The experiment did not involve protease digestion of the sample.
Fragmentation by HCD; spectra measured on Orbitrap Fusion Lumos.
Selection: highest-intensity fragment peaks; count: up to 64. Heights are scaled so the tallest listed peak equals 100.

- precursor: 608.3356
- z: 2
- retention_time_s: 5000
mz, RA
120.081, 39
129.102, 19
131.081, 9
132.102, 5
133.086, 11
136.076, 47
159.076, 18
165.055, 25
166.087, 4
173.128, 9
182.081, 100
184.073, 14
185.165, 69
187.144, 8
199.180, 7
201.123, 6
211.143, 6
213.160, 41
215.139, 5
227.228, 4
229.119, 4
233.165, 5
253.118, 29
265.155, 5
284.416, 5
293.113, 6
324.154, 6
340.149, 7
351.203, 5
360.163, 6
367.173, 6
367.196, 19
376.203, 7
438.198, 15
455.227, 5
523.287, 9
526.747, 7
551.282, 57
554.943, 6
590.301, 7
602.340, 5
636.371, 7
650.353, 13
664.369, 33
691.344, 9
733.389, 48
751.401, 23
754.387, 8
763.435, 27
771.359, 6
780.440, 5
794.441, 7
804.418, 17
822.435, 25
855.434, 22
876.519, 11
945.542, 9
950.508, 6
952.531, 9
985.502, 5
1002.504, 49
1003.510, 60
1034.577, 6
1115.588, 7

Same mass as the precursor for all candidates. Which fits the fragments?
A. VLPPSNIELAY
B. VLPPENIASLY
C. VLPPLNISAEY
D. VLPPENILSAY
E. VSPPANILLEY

Candidate D.

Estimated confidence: 99%
Identified fragments: [(136.076, "Imm-Y"), (182.081, "y1"), (185.165, "a2"), (213.160, "b2"), (253.118, "y2"), (324.154, "internal-PPE"), (340.149, "y3"), (438.198, "internal-PPEN"), (551.282, "internal-PPENI"), (650.353, "b6"), (664.369, "internal-PPENIL"), (763.435, "b7"), (876.519, "b8"), (945.542, "b9-H2O"), (985.502, "y9-H2O"), (1003.510, "y9")]
Probable second peptide in the scan: VLFTGREFFV, 2+, precursor 607.83. Ions: y2 265.155, y6 754.387, y7 855.434, b8 950.508, y8 1002.504, y9 1115.588